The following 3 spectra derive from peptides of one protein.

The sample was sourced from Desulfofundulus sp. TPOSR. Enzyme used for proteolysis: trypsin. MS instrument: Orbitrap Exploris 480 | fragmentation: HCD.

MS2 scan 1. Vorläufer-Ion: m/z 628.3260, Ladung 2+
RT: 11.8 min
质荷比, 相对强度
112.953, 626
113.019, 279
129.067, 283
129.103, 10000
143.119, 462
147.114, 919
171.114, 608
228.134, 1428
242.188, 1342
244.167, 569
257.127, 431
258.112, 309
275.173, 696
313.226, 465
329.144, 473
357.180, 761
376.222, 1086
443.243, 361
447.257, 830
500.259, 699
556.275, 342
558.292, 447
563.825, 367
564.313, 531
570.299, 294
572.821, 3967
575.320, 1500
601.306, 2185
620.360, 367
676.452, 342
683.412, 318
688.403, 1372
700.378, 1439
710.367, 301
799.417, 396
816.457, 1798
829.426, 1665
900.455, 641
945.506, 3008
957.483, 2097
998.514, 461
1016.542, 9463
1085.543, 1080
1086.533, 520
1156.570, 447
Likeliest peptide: VAGAGAEVTGGNPR
Conf.: firm, 99%
Interpreted peaks: a2 143.119 | b2 171.114 | b3 228.134 | AGAG internal 257.127 | GAE internal 258.112 | GAEV internal 357.180 | y4 443.243 | y5 500.259 | b7 556.275 | y6 601.306 | y7 700.378 | y8 829.426 | y9 900.455 | y10 957.483 | y12 1085.543 | y13 1156.570

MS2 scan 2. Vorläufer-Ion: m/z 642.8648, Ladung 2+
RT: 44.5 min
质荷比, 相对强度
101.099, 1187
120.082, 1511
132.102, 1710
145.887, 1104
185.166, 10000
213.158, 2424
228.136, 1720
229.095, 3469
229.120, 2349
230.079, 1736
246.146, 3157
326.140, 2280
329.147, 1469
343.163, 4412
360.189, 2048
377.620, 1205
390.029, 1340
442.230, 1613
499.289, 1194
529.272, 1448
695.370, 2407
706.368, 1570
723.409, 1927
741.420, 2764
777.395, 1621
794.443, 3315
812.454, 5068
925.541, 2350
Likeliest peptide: LVGTLQEAINNL
Conf.: firm, 98%
Interpreted peaks: y1 132.102 | a2 185.166 | b2 213.158 | y2-H2O 228.136 | NN internal 229.095 | y2-NH3 229.120 | y2 246.146 | QEA internal 329.147 | y3-NH3 343.163 | y3 360.189 | LQEA internal 442.230 | b7-H2O 723.409 | b7 741.420 | b8-H2O 794.443 | b8 812.454 | b9 925.541

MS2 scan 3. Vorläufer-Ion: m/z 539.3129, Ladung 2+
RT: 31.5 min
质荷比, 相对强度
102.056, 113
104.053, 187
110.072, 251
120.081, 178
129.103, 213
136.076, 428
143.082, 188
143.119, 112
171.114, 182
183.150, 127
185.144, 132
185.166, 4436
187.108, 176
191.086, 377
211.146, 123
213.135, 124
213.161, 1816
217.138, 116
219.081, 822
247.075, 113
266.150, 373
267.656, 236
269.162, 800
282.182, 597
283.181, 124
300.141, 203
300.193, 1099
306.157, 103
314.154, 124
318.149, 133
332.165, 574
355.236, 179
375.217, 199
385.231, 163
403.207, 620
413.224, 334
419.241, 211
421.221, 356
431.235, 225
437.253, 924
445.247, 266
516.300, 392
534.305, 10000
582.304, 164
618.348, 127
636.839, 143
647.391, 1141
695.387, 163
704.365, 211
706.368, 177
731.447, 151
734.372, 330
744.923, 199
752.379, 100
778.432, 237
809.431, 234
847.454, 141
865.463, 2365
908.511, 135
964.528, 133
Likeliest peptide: LVSMLPPAHL
Conf.: firm, 99%
Interpreted peaks: imm(M) 104.053 | imm(H) 110.072 | LP-CO internal 183.150 | a2 185.166 | VS internal 187.108 | SM-CO internal 191.086 | LP internal 211.146 | b2 213.161 | SM internal 219.081 | PPA internal 266.150 | y5 2+ 267.656 | y2 269.162 | b3-H2O 282.182 | VSM-H2O internal 300.141 | b3 300.193 | PAH internal 306.157 | SML-H2O internal 314.154 | VSM internal 318.149 | SML internal 332.165 | b4-H2O 413.224 | y4-H2O 419.241 | b4 431.235 | y4 437.253 | y5 534.305 | y6 647.391 | y7 778.432 | y8-H2O 847.454 | y8 865.463 | y9 964.528

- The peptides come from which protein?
  L-lactate dehydrogenase complex protein LldG (SAMN02745219_00335, A0A1M6B7G7, Desulfofundulus thermosubterraneus).

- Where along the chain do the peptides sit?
  VAGAGAEVTGGNPR (75-88), LVSMLPPAHL (122-131), LVGTLQEAINNL (139-150).

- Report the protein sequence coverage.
  Coverage: 36 of 199 residues, 18%.